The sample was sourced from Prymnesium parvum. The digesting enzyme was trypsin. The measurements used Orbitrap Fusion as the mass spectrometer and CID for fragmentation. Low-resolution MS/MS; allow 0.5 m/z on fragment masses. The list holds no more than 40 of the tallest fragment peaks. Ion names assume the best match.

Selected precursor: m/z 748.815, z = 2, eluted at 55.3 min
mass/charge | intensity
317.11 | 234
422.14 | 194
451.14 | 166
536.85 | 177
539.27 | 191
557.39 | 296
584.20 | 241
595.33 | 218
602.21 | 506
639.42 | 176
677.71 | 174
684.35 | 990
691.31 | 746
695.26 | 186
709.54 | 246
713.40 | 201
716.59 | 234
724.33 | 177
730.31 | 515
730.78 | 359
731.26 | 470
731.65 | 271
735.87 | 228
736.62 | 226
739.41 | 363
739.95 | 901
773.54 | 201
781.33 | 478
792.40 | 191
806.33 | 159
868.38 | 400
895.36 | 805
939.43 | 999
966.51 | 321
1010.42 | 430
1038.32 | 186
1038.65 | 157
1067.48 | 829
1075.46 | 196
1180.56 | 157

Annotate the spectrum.
b4 at 317.11 | y3 at 422.14 | b7-H2O at 584.20 | b7 at 602.21 | y12-H2O++ at 639.42 | y6 at 691.31 | parent-H2O++ at 739.95 | b9 at 806.33 | y8 at 895.36 | y9 at 1010.42 | y10 at 1067.48 | b12 at 1075.46 | y11 at 1180.56

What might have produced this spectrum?
1) SGGDLGDFGPGDM(ox)QK, probability 99%

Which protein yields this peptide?
Peptidyl-prolyl cis-trans isomerase (AB1Y20_013902, A0AB34IHT3), residues 71 to 85.

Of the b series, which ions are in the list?
b4, b7, b9 and b12.

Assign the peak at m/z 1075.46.
That's b12 at m/z 1075.46, in other words the first 12 residues (SGGDLGDFGPGD), charge 1+.